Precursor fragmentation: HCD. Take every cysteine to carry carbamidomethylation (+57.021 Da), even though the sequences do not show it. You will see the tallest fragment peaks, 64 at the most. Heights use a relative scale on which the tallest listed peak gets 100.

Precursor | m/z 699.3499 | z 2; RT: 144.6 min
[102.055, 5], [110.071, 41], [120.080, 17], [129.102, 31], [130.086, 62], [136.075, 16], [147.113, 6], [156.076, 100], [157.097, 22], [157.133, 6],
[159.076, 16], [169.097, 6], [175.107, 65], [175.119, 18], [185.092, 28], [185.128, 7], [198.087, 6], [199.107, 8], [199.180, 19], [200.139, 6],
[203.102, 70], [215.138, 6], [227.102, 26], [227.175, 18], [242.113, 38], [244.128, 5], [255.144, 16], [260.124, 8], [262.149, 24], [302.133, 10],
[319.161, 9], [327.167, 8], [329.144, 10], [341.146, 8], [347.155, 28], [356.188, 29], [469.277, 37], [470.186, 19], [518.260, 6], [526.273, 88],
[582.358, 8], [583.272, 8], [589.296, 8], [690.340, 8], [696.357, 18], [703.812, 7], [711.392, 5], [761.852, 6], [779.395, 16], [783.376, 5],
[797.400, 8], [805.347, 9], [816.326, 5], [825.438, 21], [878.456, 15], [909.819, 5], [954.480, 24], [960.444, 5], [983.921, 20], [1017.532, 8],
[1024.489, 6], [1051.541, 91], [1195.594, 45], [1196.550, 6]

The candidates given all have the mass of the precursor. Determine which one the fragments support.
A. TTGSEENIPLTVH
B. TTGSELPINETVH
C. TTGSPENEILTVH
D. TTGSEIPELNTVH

C, which is TTGSPENEILTVH. Matched b and y ions stand at 10 for A, 9 for B, 15 for C and 9 for D.

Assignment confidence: very strong, 99%
Assigned peaks: 102.055 E immonium | 110.071 H immonium | 156.076 y1 | 159.076 internal TG | 175.107 a2 | 185.092 b2-H2O | 199.107 internal PE-CO | 199.180 internal IL-CO | 203.102 b2 | 215.138 internal LT | 227.102 internal PE | 227.175 internal IL | 242.113 b3-H2O | 255.144 y2 | 260.124 b3 | 319.161 a4 | 329.144 b4-H2O | 341.146 internal PEN | 347.155 b4 | 356.188 y3 | 469.277 y4 | 470.186 internal PENE | 526.273 y9^2 | 582.358 y5 | 583.272 internal PENEI | 589.296 y11-H2O^2 | 690.340 p-H2O^2 | 696.357 internal PENEIL | 711.392 y6 | 816.326 b8 | 825.438 y7 | 954.480 y8 | 1024.489 b10-H2O | 1051.541 y9 | 1195.594 y11